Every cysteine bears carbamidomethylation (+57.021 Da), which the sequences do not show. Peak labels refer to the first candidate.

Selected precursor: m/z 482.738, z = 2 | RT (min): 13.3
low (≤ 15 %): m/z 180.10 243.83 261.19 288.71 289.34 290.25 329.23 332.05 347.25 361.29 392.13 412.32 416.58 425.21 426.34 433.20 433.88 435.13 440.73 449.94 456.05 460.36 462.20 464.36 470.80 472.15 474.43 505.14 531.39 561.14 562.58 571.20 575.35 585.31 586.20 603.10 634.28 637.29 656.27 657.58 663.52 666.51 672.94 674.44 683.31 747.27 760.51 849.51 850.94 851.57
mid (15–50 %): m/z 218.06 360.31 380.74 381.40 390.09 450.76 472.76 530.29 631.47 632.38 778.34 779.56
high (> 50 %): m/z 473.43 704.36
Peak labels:
| m/z | ion |
|---|---|
| 218.06 | y2 |
| 347.25 | y3 |
| 460.36 | y4 |
| 575.35 | y5 |
| 704.36 | y6 |
| 851.57 | y7 |
| 426.34 | y7++ |
| 261.19 | b2 |
| 390.09 | b3 |
| 505.14 | b4 |
| 747.27 | b6 |
| 473.43 | prec-H2O++ |
Leading candidate: IM(+15.99)EDIEAK [99%]
Backbone bonds with an ion: 6 of 7 | Organism: Acetobacterium wieringae | Order taken from the database: A7-K8

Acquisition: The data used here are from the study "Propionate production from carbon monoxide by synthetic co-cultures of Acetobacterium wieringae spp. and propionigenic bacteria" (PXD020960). The study's record names Acetobacterium wieringae and Anaerotignum neopropionicum DSM 3847. Sample details: strain: Acetobacterium wieringae strain JM + Anaerotignum neopropionicum DSM 3847; material: cell pellet; treatment: carbon monoxide with 20 mM acetate; medium: basal medium with 1 mM formate, 0.1 g/L yeast extract, 20 mM acetate, CO/N2/CO2 (50:30:20) headspace; time: day 4; extract: SDS lysate, in-gel trypsin digest; fraction: gel slice 1. Protease used: trypsin. Recorded with CID fragmentation (instrument: LTQ Orbitrap). Fragment m/z values are accurate only to about 0.5.